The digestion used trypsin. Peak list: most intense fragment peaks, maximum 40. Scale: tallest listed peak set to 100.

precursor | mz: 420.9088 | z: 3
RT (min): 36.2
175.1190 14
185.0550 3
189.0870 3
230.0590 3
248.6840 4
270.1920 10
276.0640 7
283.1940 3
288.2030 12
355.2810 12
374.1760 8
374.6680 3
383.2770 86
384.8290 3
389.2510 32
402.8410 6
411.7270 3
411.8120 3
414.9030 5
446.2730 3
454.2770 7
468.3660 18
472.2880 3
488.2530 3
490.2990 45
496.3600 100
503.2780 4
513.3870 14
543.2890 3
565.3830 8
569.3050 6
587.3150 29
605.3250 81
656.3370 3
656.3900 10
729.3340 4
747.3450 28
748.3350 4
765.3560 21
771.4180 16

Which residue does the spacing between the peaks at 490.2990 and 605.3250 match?
Difference 115.0260, in line with aspartate (D) (residue mass 115.0269).

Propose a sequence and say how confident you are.
RLLLC[+57.0215]DTTLR [99%]

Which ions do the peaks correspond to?
496.36,b4
383.28,b3
605.33,y5
490.30,y4
389.25,y3
587.32,y5-H2O
747.35,y6-H2O
765.36,y6
468.37,a4
771.42,b6
175.12,y1
355.28,a3
288.20,y2
270.19,b2
656.39,b5
374.18,y6-H2O²⁺
276.06,int. C[+57.0215]D
414.90,precursor-H2O³⁺
748.34,y6-NH3
248.68,b4²⁺
374.67,y6-NH3²⁺
472.29,y4-H2O

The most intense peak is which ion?
Assignment for m/z 496.3600: b4, i.e. the first 4 residues (RLLL), charge 1+.

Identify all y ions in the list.
y1, y2, y3, y4, y5 and y6.

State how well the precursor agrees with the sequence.
Theory gives m/z 420.9079; the error is then +2.0 ppm.

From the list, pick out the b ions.
b2, b3, b4, b5 and b6.